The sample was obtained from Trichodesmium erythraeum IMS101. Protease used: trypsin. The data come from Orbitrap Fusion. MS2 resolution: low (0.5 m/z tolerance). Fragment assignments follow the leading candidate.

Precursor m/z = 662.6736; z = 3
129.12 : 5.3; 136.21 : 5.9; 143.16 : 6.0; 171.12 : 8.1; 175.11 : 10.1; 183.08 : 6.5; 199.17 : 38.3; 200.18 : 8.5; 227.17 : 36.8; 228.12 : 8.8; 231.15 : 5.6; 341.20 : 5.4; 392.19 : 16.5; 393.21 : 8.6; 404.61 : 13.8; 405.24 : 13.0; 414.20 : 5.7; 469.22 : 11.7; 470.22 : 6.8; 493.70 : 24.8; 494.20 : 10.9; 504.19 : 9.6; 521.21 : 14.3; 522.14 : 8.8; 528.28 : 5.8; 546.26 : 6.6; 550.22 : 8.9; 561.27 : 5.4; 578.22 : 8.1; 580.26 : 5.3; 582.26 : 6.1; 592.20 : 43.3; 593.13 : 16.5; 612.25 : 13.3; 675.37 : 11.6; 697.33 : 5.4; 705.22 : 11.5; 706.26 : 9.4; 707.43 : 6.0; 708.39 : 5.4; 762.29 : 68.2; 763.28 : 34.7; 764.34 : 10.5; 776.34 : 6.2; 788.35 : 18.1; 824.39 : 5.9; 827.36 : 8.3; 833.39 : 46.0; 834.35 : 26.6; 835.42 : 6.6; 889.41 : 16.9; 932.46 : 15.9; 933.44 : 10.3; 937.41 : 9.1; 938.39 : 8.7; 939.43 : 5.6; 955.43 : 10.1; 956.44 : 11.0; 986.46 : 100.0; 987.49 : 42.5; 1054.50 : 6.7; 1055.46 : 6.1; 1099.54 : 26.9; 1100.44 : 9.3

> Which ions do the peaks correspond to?
175.11 y1
392.19 y3
521.21 y4
592.20 y5
705.22 y6
762.29 y7
833.39 y8
932.46 y9
612.25 b5
955.43 b8
1054.50 b9
504.19 y4-NH3
697.33 a6
937.41 b8-H2O or y17++
593.13 y5 isotope
763.28 y7 isotope
834.35 y8 isotope
933.44 y9 isotope

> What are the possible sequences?
1. LNQQQLTEVVAGIAEGC[Carbamidomethyl]R (0.99)

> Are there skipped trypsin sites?
Count: 0.

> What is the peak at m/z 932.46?
At m/z 932.46: y9, corresponding to the last 9 residues (VAGIAEGCR), charge 1+.